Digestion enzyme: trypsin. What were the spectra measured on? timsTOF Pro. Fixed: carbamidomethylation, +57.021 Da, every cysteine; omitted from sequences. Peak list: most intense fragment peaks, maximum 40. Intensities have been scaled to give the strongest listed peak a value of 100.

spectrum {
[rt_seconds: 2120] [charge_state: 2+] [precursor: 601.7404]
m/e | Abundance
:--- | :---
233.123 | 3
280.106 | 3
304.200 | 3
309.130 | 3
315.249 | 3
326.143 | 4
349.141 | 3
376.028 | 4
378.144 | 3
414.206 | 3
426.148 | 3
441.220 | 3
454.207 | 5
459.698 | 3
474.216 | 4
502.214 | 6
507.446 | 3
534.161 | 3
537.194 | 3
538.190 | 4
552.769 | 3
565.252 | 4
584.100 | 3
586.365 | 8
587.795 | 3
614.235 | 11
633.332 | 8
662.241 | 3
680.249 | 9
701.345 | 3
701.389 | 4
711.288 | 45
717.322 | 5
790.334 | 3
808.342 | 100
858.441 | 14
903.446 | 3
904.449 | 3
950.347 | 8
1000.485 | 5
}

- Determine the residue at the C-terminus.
  It is lysine (K).

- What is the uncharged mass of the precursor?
  Subtract 1.00728 from the m/z and multiply the result by 2: 1201.466 Da.

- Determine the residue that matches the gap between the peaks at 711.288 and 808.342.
  That is a gap of 97.054, so it matches proline (P) (residue mass 97.053).

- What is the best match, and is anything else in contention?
  FSCPPCFCK [0.95]

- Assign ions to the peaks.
  y3+ 454.207 | int(PPCF) 502.214 | y4+ 614.235 | int(PPCFC) 662.241 | y5+ 711.288 | y6+ 808.342

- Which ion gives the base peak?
  You are looking at y6+ at m/z 808.342, which corresponds to the last 6 residues (PPCFCK), charge 1+.